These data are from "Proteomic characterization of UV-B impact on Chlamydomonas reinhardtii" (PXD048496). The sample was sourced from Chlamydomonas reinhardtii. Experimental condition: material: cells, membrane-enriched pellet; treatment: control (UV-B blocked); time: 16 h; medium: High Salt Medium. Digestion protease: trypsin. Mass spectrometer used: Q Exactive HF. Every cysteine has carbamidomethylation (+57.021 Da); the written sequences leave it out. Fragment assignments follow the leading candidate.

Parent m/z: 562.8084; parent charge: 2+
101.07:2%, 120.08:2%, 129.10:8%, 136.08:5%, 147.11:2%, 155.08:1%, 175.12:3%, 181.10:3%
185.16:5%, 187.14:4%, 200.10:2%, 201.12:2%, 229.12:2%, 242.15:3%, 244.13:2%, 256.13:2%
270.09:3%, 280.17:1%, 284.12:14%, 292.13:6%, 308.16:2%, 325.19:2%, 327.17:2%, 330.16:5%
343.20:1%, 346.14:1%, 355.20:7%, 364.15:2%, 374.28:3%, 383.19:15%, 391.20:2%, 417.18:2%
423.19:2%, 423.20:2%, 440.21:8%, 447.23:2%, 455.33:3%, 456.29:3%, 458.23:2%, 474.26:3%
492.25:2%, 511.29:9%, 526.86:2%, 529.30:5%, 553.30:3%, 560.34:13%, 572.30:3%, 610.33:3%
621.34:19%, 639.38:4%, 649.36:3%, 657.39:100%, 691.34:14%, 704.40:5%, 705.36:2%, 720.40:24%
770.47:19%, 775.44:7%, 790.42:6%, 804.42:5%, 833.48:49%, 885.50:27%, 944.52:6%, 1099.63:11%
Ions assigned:
175.12: y1 +R
621.34: y5
720.40: y6 +V
833.48: y7 +I
292.13: b2 +YQ
944.52: y8-17
691.34: b6-17
101.07: immonium Q
120.08: immonium F
136.08: immonium Y
Sequences that fit: {"YQIVFGLER": "99%"}
Mods: none | Theoretical neutral mass: 1123.6026 Da | Backbone bonds with an ion: 4 of 8 | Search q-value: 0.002 | Taxon: Chlamydomonas reinhardtii | Order not shown by the fragments: Y1-Q2, F5-E8
Probable co-eluting peptide: IVKDFTAQIQTLDIPGEVKK (4+, m/z 561.57): y1 147.11, y3 374.28, y5 560.34, y6 657.39, b6 704.40, y8 885.50, y10 1099.63